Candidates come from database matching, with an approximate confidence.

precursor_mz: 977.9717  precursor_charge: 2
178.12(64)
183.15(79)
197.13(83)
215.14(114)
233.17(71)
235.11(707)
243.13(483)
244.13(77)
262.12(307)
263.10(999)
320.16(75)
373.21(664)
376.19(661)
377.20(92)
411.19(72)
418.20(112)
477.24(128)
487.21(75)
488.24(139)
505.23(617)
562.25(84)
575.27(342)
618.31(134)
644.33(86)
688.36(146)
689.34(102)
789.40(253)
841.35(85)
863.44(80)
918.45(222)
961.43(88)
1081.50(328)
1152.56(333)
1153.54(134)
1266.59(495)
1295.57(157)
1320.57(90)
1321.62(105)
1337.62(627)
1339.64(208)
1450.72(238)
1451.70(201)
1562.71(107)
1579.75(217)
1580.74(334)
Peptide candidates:
1. DFIEIANAYETLSDPEK: confident
PTMs: none
Chemical formula: C87H131N19O32
Theoretical neutral mass: 1953.9208 Da
Precursor mass error: +4.1 ppm
Backbone bonds with an ion: 13 of 16
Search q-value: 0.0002
Neutral mass: 1953.929 Da
Labelled peaks: 197.13 (TL-H2O internal); 215.14 (TL internal); 235.11 (a2); 243.13 (IE internal); 263.10 (b2); 373.21 (y3); 376.19 (b3); 477.24 (a4); 488.24 (y4); 505.23 (b4); 575.27 (y5); 618.31 (b5); 688.36 (y6); 689.34 (b6); 789.40 (y7); 918.45 (y8); 1081.50 (y9); 1152.56 (y10); 1266.59 (y11); 1337.62 (y12); 1450.72 (y13); 1562.71 (y14-NH3); 1579.75 (y14); 1580.74 (y14 iso1)

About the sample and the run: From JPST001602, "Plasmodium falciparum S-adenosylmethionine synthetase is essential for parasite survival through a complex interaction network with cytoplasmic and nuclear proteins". Sample conditions: organism: Plasmodium falciparum; strain: NF54; extract: streptavidin pull-down of biotinylated proteins; method: nanoLC-MS/MS Orbitrap Exploris 480 DDA positive mode. Proteins were proteolysed with trypsin. Fragmented using HCD.